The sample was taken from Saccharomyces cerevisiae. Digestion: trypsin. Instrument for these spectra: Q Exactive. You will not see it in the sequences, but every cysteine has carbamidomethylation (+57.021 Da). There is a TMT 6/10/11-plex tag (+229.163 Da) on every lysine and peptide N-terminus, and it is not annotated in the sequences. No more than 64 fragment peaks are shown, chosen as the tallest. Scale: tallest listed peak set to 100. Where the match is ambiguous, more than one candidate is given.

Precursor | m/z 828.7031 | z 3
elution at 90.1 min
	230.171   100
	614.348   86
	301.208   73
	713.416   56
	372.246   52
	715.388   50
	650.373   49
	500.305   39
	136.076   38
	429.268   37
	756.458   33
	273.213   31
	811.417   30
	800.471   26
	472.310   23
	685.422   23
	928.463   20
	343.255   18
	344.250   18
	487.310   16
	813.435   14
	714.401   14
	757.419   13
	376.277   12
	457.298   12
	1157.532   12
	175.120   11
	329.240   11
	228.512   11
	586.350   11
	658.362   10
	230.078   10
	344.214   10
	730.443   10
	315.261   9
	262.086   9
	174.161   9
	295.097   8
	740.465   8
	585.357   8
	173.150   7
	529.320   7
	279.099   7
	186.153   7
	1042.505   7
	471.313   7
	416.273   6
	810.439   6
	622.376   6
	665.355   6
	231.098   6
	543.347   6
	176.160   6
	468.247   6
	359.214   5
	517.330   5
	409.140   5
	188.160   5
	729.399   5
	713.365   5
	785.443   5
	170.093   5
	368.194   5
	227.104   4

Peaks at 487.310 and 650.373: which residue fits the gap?
Between the peaks lies a gap of 163.063, matching tyrosine (Y), for which the residue mass is 163.063.

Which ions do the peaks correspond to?
295.10: y2 +M(+15.99)E, 409.14: y3 +N, 329.24: b1 +V, 416.27: b2 +S, 487.31: b3 +A, 650.37: b4 +Y, 813.44: b5 +Y, 928.46: b6 +D, 1042.51: b7 +N, 1157.53: b8 +D, 231.10: y2-CH4SO, 622.38: a4, 785.44: a5, 136.08: Imm-Y, 230.17: intact tag

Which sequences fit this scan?
VSAYYDNDSSTVESTNINM(+15.99)E (0.99)

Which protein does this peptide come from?
Ribosome assembly factor MRT4 (MRT4, P33201), residues 217 to 236.

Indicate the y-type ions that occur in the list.
y2 and y3.

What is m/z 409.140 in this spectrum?
m/z 409.140 is due to y3, that is, the last 3 residues (NME), charge 1+.

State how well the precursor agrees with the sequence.
The m/z calculates to 828.7022, so the error is +1.0 ppm.